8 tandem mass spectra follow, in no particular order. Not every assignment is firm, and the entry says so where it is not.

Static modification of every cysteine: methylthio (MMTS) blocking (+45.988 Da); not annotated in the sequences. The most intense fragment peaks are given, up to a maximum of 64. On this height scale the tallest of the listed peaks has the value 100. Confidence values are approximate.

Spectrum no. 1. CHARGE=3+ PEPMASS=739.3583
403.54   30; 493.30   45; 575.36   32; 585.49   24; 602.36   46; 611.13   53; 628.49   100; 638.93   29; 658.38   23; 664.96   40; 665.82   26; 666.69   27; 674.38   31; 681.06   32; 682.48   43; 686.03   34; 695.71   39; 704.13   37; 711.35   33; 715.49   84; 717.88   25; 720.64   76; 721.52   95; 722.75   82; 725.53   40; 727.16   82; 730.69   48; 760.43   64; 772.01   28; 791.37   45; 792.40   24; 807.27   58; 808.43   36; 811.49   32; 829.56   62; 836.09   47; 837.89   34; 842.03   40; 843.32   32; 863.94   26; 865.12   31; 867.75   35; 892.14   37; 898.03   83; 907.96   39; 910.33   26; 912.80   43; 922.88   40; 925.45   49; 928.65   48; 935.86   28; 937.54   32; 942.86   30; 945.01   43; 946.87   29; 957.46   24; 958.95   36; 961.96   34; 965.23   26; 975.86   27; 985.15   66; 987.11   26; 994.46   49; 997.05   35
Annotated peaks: none made
Shortlist: not identified
Measured neutral mass: 2215.053 Da

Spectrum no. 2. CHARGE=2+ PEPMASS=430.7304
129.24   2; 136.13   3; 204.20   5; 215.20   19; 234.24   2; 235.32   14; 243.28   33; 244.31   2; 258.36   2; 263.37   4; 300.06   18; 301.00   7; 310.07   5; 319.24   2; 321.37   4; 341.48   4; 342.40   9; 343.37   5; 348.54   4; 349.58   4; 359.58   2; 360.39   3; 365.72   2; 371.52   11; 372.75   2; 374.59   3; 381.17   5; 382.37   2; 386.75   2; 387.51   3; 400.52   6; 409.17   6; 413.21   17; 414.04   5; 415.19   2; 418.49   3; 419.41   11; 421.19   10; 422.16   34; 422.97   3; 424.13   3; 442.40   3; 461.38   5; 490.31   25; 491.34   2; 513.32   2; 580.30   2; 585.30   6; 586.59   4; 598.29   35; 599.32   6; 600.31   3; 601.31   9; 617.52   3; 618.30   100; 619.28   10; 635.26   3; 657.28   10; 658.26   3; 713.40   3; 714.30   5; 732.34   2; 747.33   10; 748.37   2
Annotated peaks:
234.24 → y2
419.41 → y4
490.31 → y5
618.30 → y6
747.33 → y7
243.28 → b2
371.52 → b3
442.40 → b4
513.32 → b5
714.30 → b7
129.24 → y1-H2O
601.31 → y6-NH3
215.20 → a2
422.16 → p-H2O^2
491.34 → y5 M+1
619.28 → y6 M+1
748.37 → y7 M+1
Shortlist: {"IEQAANSK": 0.90}
Mods: none | Elemental formula: C35H61N11O14 | Measured neutral mass: 859.446 Da

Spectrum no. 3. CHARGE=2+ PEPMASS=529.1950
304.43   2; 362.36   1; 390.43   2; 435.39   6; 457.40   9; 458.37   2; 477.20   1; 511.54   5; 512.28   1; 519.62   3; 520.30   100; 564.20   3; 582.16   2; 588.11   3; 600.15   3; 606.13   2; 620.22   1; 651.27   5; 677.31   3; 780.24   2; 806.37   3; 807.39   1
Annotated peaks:
435.39 → y3
564.20 → y4
651.27 → y5
520.30 → p-H2O^2
Shortlist: {"QCESEMER": 0.80, "something else": 0.20}
Measured neutral mass: 1056.375 Da

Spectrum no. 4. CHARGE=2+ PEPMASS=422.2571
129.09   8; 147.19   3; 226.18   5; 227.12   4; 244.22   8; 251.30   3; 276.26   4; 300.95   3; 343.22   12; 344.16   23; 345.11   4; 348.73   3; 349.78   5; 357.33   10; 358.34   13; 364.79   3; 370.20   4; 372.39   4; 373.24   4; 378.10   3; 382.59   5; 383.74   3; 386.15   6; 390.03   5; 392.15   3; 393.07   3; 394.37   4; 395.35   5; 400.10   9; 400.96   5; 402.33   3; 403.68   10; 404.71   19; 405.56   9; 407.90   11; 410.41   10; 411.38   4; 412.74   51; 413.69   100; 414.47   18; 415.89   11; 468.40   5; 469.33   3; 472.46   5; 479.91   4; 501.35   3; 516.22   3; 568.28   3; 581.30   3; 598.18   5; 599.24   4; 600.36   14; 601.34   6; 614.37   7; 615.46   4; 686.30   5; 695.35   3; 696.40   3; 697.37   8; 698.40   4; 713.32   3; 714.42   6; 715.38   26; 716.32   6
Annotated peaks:
147.19 → y1
244.22 → y2
343.22 → y3
568.28 → y5
715.38 → y6
358.34 → y6^2
501.35 → b4
600.36 → b5
697.37 → b6
129.09 → y1-H2O
226.18 → y2-H2O
386.15 → b3-H2O
601.34 → b5 M+1
716.32 → y6 M+1
Shortlist: {"KM[Oxidation]KPVPK": 0.50, "KFPQPVK": 0.15, "something else": 0.35}
Measured neutral mass: 842.500 Da

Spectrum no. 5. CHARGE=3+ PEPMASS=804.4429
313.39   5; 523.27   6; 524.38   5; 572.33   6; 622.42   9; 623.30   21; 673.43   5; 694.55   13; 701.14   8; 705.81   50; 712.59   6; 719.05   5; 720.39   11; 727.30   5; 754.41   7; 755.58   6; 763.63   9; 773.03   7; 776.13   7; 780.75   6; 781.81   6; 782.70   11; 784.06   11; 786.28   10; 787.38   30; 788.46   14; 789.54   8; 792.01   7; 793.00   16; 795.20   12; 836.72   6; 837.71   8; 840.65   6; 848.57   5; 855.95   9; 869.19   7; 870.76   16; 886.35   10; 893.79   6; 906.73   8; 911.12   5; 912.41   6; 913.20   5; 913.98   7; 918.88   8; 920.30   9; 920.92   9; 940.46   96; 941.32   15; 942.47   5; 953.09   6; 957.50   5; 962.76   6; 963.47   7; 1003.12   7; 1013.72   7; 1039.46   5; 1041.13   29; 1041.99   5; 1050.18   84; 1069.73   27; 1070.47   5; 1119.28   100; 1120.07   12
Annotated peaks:
572.33 → y5
673.43 → y6
787.38 → y7
886.35 → y8
957.50 → y9
622.42 → y12^2
953.09 → y18^2
1050.18 → y20^2
763.63 → b16^2
920.30 → b19^2
1069.73 → b22^2
1119.28 → b23^2
1041.13 → y20-H2O^2
788.46 → y7 M+1
Shortlist: {"GGVVPPSFLNTVQSAAVNTGQLVR": 0.90}
Mods: none | Elemental formula: C106H175N31O33 | Measured neutral mass: 2410.307 Da

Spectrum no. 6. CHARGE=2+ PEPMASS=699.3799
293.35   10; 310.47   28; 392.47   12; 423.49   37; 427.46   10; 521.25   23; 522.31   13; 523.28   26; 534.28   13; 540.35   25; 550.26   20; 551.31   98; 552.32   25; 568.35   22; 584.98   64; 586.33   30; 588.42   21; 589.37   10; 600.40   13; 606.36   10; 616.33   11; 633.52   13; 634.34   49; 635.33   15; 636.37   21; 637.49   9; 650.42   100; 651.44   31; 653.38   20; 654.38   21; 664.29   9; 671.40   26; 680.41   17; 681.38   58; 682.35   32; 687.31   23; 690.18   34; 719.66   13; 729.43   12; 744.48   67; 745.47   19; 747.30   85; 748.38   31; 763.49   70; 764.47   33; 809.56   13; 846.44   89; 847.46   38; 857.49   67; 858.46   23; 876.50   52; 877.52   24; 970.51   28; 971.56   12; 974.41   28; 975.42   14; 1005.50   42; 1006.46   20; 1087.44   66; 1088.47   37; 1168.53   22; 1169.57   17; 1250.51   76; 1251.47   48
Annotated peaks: none made
Shortlist: no reliable match
Measured neutral mass: 1396.745 Da

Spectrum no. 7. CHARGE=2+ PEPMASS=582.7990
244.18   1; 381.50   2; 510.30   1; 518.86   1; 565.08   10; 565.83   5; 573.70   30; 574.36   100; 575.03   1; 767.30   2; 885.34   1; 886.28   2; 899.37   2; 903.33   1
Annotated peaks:
244.18 → y2
573.70 → p-H2O^2
Shortlist: {"QHFENKHPK": 0.90}
Mods: none | Elemental formula: C52H77N17O14 | Measured neutral mass: 1163.583 Da

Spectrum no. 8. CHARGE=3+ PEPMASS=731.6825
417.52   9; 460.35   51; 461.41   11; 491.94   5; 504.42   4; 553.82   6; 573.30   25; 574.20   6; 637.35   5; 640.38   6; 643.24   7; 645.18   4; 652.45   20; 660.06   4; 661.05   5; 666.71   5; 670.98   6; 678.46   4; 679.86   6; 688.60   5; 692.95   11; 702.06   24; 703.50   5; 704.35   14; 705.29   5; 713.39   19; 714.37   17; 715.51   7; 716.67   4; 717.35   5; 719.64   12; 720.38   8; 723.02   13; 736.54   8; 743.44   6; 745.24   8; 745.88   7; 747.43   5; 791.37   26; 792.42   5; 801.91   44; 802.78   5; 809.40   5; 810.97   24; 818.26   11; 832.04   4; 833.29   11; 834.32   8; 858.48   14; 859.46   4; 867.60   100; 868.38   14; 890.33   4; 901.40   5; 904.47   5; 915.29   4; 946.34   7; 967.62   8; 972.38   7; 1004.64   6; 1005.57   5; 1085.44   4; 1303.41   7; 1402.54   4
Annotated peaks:
460.35 → y4
573.30 → y5
704.35 → y6
791.37 → y7
890.33 → y8
652.45 → b12^2
1402.54 → b13
702.06 → b13^2
745.24 → b14^2
810.97 → b15^2
867.60 → b16^2
692.95 → b13-H2O^2
736.54 → b14-H2O^2
801.91 → b15-H2O^2
858.48 → b16-H2O^2
461.41 → y4 M+1
574.20 → y5 M+1
705.29 → y6 M+1
792.42 → y7 M+1
Shortlist: {"ALYETESAHETAVSMIPMGR": 0.90}
Mods: none | Elemental formula: C93H149N25O32S2 | Measured neutral mass: 2192.026 Da

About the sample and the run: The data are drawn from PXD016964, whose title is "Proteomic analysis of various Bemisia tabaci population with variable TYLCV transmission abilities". Organism(s): Bemisia tabaci. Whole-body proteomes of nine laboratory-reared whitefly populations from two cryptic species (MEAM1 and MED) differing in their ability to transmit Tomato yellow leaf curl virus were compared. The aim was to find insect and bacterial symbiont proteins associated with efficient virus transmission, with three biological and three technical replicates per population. Conditions of this sample: material: whole adult insects; medium: cotton seedlings. Proteolytic enzyme: trypsin. Run on LTQ Orbitrap Velos. Expect fragment mass errors of up to 0.5 m/z.